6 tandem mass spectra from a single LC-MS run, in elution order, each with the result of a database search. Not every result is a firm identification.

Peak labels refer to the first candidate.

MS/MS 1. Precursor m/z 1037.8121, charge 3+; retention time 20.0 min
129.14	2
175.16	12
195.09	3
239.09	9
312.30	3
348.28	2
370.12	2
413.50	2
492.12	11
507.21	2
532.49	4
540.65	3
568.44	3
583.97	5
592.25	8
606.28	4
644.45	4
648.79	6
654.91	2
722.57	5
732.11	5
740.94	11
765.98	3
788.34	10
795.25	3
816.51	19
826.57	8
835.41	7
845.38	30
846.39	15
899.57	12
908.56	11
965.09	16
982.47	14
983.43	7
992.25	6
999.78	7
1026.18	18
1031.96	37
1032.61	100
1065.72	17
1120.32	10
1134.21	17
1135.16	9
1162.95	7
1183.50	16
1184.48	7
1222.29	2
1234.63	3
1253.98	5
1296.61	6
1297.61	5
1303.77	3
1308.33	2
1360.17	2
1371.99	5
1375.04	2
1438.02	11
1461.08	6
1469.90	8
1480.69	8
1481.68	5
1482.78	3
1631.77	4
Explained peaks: no assignments
ID: none found

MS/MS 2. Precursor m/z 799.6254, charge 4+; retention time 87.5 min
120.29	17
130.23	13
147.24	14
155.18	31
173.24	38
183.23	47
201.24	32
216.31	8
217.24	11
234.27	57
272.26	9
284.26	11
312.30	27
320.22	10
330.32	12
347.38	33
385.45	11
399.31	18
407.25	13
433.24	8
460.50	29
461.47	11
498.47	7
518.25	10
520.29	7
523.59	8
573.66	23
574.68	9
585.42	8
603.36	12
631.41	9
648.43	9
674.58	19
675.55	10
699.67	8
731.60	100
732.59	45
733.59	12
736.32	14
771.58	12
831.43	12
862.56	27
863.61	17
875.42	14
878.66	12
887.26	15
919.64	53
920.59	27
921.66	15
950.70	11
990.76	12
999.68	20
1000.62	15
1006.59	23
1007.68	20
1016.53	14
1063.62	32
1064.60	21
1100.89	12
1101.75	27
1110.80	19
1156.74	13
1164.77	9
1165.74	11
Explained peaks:
147.24  y1 +K
234.27  y2 +S
347.38  y3 +I
573.66  y5 +LL
674.58  y6 +T
731.60  y7 +G
862.56  y8 +M
919.64  y9 +G
1006.59  y10 +S
1063.62  y11 +G
1164.77  y12 +T
217.24  b2 +ES
433.24  b4 +ES
736.32  b7 +CD[-18.0106]C
130.23  y1-NH3
330.32  y3-NH3
523.59  y11-H2O^2+
518.25  b5-H2O
950.70  b18-H2O^2+
460.50  y4 or y9^2+
1016.53  b20^2+ or b10-H2O
120.29  imm(F)
574.68  y5 M+1
675.55  y6 M+1
732.59  y7 M+1
863.61  y8 M+1
920.59  y9 M+1
1064.60  y11 M+1
ID: ESESCD[-18.0106]CLQGFQLTHSLGGGTGSGMGTLLISK (unlikely); else ESESCDCLQGFQLT[-18.0106]HSLGGGTGSGMGTLLISK (unlikely); else ESESCDCLQGFQLTHS[-18.0106]LGGGTGSGMGTLLISK (unlikely)
Same sequence; the site is what is uncertain.

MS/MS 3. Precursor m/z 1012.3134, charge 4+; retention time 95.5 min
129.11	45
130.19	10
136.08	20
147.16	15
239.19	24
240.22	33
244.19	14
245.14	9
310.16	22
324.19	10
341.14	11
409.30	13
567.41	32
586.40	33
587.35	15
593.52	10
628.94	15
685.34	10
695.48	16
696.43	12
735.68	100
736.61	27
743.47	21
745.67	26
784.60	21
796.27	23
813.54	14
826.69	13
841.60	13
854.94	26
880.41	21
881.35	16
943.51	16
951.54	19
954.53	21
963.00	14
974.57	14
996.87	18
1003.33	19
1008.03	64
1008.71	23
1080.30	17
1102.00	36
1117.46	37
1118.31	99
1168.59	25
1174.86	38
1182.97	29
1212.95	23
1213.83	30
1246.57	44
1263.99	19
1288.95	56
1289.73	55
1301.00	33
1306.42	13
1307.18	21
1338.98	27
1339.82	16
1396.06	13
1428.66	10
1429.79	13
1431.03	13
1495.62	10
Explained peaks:
147.16  y1 +K
310.16  y2 +Y
409.30  y3 +V
735.68  y12^2+
1117.46  y19^2+
745.67  y19^3+
1338.98  y23^2+
954.53  y25^3+ +AL
1495.62  y26^2+ +E
1102.00  y29^3+ +SLL
1182.97  y32^3+ +SGV
743.47  b8
943.51  b10 +SL
593.52  b12^2+ +LE
628.94  b13^2+ +A
685.34  b14^2+ +L
1288.95  b25^2+
129.11  y1-H2O
240.22  b2-H2O
1168.59  b12-NH3
136.08  imm(Y)
ID: KEGNASGVSLLEALDTILPPTRPTDKPLRLPLQDVYK with an M+1 precursor (likely); else KEGNASGVSLLEALDTILPPTRPTDKPLRLPLQ[+0.9840]DVYK (unlikely)
Species: Homo sapiens

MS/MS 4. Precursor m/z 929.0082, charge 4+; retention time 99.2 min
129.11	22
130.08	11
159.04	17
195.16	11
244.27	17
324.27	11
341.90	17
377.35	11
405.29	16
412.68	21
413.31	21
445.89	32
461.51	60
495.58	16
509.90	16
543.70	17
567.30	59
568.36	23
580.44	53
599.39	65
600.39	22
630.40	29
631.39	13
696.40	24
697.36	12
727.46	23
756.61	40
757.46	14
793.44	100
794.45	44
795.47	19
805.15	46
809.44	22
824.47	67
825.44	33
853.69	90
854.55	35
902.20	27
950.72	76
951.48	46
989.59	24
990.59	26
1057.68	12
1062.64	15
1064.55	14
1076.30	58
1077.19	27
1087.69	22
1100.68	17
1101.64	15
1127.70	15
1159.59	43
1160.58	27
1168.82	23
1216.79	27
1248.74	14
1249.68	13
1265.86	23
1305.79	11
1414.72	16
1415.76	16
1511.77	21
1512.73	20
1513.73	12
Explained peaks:
1062.64  y10
1159.59  y11 +P
580.44  y11^2+
1414.72  y14 +PSA
1511.77  y15 +P
756.61  y15^2+
805.15  y16^2+ +P
853.69  y17^2+ +P
902.20  y18^2+ +P
950.72  y19^2+ +P
1216.79  y25^2+
341.90  b7^2+
989.59  b10 +PPL
567.30  b6-H2O
568.36  b6-H2O M+1
1160.58  y11 M+1
1415.76  y14 M+1
1512.73  y15 M+1
ID: PVPPPPPPPLPPPPPPLGAPPPPPPSAPPVSTDTSSLR with an M+1 precursor (unlikely)

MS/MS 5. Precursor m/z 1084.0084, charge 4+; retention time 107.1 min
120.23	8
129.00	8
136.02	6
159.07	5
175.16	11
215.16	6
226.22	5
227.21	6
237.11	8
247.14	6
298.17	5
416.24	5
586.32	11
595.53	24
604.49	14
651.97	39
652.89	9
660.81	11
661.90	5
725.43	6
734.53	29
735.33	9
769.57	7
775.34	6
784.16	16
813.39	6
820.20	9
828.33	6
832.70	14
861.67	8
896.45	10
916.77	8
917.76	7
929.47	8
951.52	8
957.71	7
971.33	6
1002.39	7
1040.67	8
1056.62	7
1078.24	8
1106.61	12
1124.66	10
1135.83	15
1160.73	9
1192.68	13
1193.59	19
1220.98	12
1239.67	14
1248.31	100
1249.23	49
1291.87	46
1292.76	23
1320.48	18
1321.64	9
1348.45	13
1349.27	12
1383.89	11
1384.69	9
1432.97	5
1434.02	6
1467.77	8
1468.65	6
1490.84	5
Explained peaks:
1124.66  y9
1239.67  y10 +D
957.71  y16^2+
1248.31  y22^2+
1291.87  y23^2+ +S
896.45  b8
604.49  b11^2+ +PIT
660.81  b12^2+ +L
784.16  b14^2+ +FV
595.53  b11-H2O^2+
651.97  b12-H2O^2+
175.16  b2 or y1
734.53  b13^2+ or y12^2+
1106.61  b10 or y9-H2O
120.23  imm(F)
ID: SSECMKDDPITLFVALSPQGTAQGELFLDDGHTFN[+0.9840]YQTR (unlikely); else SSECMKDDPITLFVALSPQGTAQGELFLDDGHTFNYQ[+0.9840]TR (unlikely); else SSECMKDDPITLFVALSPQ[+0.9840]GTAQGELFLDDGHTFNYQTR (unlikely)
Same sequence; the site is what is uncertain.

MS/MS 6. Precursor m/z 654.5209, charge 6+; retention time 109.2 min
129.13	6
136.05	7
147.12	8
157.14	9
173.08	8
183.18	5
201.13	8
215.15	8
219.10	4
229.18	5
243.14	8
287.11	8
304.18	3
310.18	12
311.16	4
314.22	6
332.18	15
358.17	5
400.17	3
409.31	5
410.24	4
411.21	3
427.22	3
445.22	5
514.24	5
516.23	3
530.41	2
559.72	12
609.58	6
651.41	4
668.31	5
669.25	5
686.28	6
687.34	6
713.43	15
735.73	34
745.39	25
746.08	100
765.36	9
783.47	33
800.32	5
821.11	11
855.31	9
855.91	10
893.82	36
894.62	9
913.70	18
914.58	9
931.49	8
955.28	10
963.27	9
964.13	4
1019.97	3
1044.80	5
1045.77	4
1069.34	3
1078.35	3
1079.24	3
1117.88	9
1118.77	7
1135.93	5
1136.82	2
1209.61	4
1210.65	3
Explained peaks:
147.12  y1 +K
310.18  y2 +Y
409.31  y3 +V
765.36  y6 +LQD
735.73  y12^2+
1069.34  y18^2+
713.43  y18^3+
1117.88  y19^2+ +P
745.39  y19^3+
783.47  y20^3+ +L
821.11  y21^3+ +I
893.82  y23^3+ +DC
955.28  y25^3+ +AL
173.08  b2 +DG
287.11  b3 +N
358.17  b4 +A
445.22  b5 +S
129.13  y1-H2O
427.22  b5-H2O
686.28  b8-H2O
687.34  b8-NH3
800.32  b9-NH3
136.05  imm(Y)
ID: DGNASGTTLLEALDCILPPTRPTDKPLRLPLQDVYK with an M+1 precursor (probable)

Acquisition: Taxonomy: Homo sapiens. GFP-Trap pull-down from transfected HEK cell lysates, on-bead trypsin/LysC digestion, C18 StageTip desalting; nanoLC C18 50 cm, 100 min gradient, Orbitrap Fusion with HCD and ion-trap MS/MS; Sequest HT/Proteome Discoverer search results (.msf). Sample conditions: strain: HEK; material: cell lysate; extract: GFP-Trap immunoprecipitation, on-bead trypsin/LysC digest; time: 2 days after transfection. Enzyme used for proteolysis: trypsin. The instrument in this experiment was Orbitrap Fusion; ions were fragmented by HCD. MS2 resolution: low (0.5 m/z tolerance).